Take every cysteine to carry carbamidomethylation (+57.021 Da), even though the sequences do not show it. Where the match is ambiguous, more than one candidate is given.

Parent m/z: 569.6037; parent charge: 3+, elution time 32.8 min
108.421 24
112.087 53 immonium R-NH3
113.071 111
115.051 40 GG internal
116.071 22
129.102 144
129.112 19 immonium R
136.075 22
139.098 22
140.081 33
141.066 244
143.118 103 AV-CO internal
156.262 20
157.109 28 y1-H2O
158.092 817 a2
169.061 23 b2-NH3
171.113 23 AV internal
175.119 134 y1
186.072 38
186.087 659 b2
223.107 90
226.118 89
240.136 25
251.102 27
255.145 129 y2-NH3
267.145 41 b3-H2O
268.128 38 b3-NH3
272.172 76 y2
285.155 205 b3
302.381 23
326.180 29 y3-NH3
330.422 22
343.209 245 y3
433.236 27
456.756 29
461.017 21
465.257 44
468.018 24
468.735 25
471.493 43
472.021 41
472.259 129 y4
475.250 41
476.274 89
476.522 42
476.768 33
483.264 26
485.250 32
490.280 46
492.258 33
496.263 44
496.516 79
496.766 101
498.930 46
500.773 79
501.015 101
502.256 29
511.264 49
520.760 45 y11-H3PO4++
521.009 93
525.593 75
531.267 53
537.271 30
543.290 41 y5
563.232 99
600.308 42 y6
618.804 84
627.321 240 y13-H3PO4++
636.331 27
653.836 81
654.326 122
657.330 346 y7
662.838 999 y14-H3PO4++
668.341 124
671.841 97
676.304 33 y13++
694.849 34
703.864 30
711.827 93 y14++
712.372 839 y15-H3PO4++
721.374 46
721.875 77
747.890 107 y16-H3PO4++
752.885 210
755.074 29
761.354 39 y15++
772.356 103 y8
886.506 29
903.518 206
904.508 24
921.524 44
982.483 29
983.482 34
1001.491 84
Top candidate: NAVAGRAS[+79.9663]KDGGAEAPR (secure, 99%)
PTMs: phosphorylation on S8
Chemical formula: C65H112N25O27P
Theoretical neutral mass: 1705.7897 Da
Mass error: -0.3 ppm
Matched intensity: 60%
Bonds covered: 11 of 16
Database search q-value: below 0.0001
Protein match: EH domain-binding protein 1-like protein 1 (EHBP1L1, Q8N3D4)
Species: Homo sapiens

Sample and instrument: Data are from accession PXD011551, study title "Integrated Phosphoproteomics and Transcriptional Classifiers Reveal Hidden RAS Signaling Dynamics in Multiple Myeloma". Sample species: Homo sapiens. Experimental condition: health: multiple myeloma; strain: AMO-1; extract: phosphopeptide enrichment (Fe3+-IMAC). Peptides were produced with trypsin as the protease. Instrument: Q Exactive Plus, HCD.